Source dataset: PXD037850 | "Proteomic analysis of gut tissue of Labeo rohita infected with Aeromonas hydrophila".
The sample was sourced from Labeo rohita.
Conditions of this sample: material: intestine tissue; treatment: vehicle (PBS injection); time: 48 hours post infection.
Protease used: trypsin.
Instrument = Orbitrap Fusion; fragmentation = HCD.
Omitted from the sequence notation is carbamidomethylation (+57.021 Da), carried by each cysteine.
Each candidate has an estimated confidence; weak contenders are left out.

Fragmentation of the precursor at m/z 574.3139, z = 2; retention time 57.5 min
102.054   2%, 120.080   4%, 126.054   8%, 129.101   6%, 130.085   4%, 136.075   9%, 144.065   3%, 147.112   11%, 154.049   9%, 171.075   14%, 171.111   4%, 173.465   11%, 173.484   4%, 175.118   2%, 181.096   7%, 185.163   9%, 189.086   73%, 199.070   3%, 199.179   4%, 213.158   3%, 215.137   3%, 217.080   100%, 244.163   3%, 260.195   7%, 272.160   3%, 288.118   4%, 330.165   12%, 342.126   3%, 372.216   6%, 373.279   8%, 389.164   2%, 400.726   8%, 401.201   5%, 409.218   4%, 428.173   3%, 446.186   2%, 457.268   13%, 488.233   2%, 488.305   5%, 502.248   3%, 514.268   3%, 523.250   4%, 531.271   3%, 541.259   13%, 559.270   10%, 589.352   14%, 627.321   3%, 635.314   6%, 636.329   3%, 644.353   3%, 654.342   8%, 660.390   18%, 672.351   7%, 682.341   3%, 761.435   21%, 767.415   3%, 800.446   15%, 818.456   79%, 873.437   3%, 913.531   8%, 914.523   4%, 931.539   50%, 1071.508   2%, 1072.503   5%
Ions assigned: imm E = 102.054 | y1-H2O+ = 129.101 | y1-NH3+ = 130.085 | y1+ = 147.112 | internal LG = 171.111 | a2+ = 189.086 | b2-H2O+ = 199.070 | b2+ = 217.080 | y2+ = 260.195 | internal LGT = 272.160 | internal ATD = 288.118 | b3+ = 330.165 | y7-H2O++ = 372.216 | y3+ = 373.279 | internal TATD = 389.164 | y8-H2O++ = 400.726 | internal ELGT = 401.201 | y9-H2O++ = 457.268 | b5+ = 488.233 | y4+ = 488.305 | a6+ = 531.271 | b6-H2O+ = 541.259 | b6+ = 559.270 | y5+ = 589.352 | y6+ = 660.390 | y7+ = 761.435 | y8-H2O+ = 800.446 | y8+ = 818.456 | y9-H2O+ = 913.531 | y9+ = 931.539
Ranked matches:
1. SELGTATDLIK (99%)
Molecular formula: C49H86N12O19
Matched intensity: 76%
Cleavages seen: 9 of 10
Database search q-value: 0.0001